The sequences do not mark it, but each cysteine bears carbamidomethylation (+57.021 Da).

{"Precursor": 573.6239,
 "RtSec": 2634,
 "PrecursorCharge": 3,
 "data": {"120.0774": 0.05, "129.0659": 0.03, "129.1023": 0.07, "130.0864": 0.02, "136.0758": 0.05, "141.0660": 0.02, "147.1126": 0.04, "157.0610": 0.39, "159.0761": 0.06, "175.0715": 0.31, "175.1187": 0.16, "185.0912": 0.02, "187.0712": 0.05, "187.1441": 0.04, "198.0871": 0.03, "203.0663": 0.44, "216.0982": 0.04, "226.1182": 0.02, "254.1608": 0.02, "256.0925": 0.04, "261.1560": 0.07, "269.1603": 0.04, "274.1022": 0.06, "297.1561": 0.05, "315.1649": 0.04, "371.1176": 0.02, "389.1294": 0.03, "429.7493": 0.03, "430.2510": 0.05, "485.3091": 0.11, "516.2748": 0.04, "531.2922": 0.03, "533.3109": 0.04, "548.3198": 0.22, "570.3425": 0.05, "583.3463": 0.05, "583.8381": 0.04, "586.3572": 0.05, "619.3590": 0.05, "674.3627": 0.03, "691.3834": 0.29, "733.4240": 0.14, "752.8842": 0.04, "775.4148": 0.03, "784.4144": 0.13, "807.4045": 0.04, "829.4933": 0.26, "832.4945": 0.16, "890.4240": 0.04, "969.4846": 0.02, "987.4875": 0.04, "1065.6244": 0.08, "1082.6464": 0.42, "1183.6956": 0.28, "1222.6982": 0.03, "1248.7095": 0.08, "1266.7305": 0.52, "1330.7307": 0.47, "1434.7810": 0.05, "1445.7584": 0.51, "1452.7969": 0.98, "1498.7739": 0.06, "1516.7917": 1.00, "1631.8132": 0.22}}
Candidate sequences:
1. SDADM[Oxidation]TPRPLAPYLR, almost certain, 99%
PTMs: oxidation on M5
Formula: C74H119N21O24S
Calculated monoisotopic mass: 1717.8458 Da
Precursor error: +2.4 ppm
Cleavages seen: 10 of 14
Taxon: Sordaria macrospora
Measured neutral mass: 1717.850 Da
Explained peaks: 1516.7917 y13, 1452.7969 y13-CH4SO, 1266.7305 y11-CH4SO, 1445.7584 y12, 1330.7307 y11, 203.0663 b2, 1082.6464 y9, 175.0715 a2, 1183.6956 y10, 829.4933 y7, 548.3198 y4, 1631.8132 y14, 175.1187 y1, 1065.6244 y9-NH3, 159.0761 DA-CO internal, 1498.7739 y13-H2O, 274.1022 b3, 136.0758 imm Y, 583.3463 y10-H2O 2+, 187.0712 DA internal, 619.3590 y5, 807.4045 y14-H2O 2+, 256.0925 b3-H2O, 583.8381 y10-NH3 2+, 533.3109 y9-NH3 2+, 389.1294 b4, 531.2922 y4-NH3, 254.1608 PR internal, 371.1176 b4-H2O
Likely co-fragmented peptide: GASVVFTPIQK, charge 2, m/z 573.83; its peaks: 129.0659 b2, 147.1126 y1, 216.0982 b3, 315.1649 b4, 485.3091 y4, 586.3572 y5, 733.4240 y6, 832.4945 y7

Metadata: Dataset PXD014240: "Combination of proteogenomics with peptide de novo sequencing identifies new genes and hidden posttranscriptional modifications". The origin of the sample is Sordaria macrospora. Experimental condition: strain: R19027 (wild type); genotype: wild type; genome: PRJNA391581; material: mycelium; time: 7 days; medium: BMM liquid medium; method: trypsin digestion, pH 8. Protease used: trypsin.